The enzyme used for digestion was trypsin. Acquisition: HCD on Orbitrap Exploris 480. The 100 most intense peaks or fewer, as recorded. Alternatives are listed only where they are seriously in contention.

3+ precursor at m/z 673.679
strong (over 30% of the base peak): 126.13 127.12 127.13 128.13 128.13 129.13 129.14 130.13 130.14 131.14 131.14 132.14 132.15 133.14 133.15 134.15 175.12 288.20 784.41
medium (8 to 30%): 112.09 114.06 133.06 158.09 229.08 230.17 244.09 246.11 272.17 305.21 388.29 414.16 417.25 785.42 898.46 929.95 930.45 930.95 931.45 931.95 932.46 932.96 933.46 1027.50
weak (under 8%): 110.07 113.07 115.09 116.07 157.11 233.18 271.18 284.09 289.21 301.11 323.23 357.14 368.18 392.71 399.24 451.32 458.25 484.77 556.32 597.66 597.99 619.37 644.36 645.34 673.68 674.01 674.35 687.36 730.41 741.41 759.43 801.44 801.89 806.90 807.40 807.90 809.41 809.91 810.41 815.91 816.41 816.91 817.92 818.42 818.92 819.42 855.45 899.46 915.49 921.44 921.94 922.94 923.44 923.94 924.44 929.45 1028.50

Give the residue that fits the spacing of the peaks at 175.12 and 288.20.
Difference 113.08, in line with leucine or isoleucine (L/I) (residue mass 113.08).

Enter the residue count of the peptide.
Residue count: 14.

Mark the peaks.
y1 = 175.12, y2 = 288.20, y3 = 417.25, y6 = 801.44, y7 = 915.49, y7++ = 458.25, y12+++ = 597.66, b1 = 114.06, b2 = 229.08, b3 = 357.14, b4 = 414.16, b11++ = 801.89, y1-H2O = 157.11, y1-NH3 = 158.09, y2-NH3 = 271.18, y3-H2O = 399.24, y4-NH3 = 556.32, y5-NH3 = 687.36, y6-NH3 = 784.41, y6-NH3++ = 392.71, y7-NH3 = 898.46, y8-NH3 = 1027.50, y9-NH3++ = 730.41, precursor+++ = 673.68, internal DQ = 244.09, internal DQG = 301.11, internal GEK(+304.21) = 619.37, immonium R-NH3 = 112.09, tag ion = 305.21, reporter ion = 126.13, reporter ion = 127.12, reporter ion = 127.13, reporter ion = 128.13, reporter ion = 128.13, reporter ion = 129.13, reporter ion = 129.14, reporter ion = 130.13, reporter ion = 130.14, reporter ion = 131.14, reporter ion = 131.14, reporter ion = 132.14, reporter ion = 132.15, reporter ion = 133.14, reporter ion = 133.15, reporter ion = 134.15, y2 iso1 = 289.21, y12+++ iso1 = 597.99, precursor+++ iso1 = 674.01, precursor+++ iso2 = 674.35, y6-NH3 iso1 = 785.42, y7-NH3 iso1 = 899.46, y8-NH3 iso1 = 1028.50

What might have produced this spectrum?
(+42.01)-ADQGEK(+304.21)ENPMRELR [99%]